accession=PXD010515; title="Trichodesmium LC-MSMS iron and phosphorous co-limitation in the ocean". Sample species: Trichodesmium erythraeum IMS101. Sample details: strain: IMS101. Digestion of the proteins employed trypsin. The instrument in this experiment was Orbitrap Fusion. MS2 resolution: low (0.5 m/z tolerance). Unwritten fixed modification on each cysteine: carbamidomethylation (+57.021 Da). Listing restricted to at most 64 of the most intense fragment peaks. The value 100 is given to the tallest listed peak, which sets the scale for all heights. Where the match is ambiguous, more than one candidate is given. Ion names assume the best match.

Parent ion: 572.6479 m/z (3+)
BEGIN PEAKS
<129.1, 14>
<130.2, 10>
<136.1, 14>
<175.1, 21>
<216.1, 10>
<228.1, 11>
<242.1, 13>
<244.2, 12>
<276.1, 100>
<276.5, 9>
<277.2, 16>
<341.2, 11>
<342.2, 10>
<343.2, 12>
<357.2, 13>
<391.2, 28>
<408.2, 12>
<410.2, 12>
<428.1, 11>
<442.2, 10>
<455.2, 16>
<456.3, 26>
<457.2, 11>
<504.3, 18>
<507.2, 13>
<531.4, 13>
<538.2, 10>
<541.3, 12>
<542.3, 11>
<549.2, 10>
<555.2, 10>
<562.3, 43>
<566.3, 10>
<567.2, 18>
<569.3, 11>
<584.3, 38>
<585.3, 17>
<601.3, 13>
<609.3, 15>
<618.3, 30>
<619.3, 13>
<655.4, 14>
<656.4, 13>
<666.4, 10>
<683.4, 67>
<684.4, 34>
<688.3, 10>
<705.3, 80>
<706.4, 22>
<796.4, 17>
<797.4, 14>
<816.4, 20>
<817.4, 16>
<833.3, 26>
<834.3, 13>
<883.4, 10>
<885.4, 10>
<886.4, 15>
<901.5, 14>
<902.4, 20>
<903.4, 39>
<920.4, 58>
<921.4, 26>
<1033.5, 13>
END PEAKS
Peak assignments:
mz,ion
175.1,y1 +R
276.1,y2 +T
391.2,y3 +D
504.3,y4 +I
618.3,y5 +N
705.3,y6 +S
833.3,y7 +Q
920.4,y8 +S
1033.5,y9 +L
228.1,b2 +KV
341.2,b3 +I
456.3,b4 +D
584.3,b5 +Q
683.4,b6 +V
796.4,b7 +L
883.4,b8 +S
442.2,b8 2+
601.3,y5-NH3
816.4,y7-NH3
903.4,y8-NH3
566.3,b5-H2O
666.4,b6-NH3
688.3,y12 2+ or y6-NH3
457.2,b4 M+1
585.3,b5 M+1
619.3,y5 M+1
684.4,b6 M+1
706.4,y6 M+1
834.3,y7 M+1
921.4,y8 M+1
Top hit: KVIDQVLSQSNIDTR (near certain)
Mods: none; Monoisotopic mass: 1714.9214 Da; Matched intensity: 63%; Backbone bonds with an ion: 13 of 14; Protein: Transcriptional regulator, LysR family (Tery_2009, Q113R7); Neutral mass: 1714.922 Da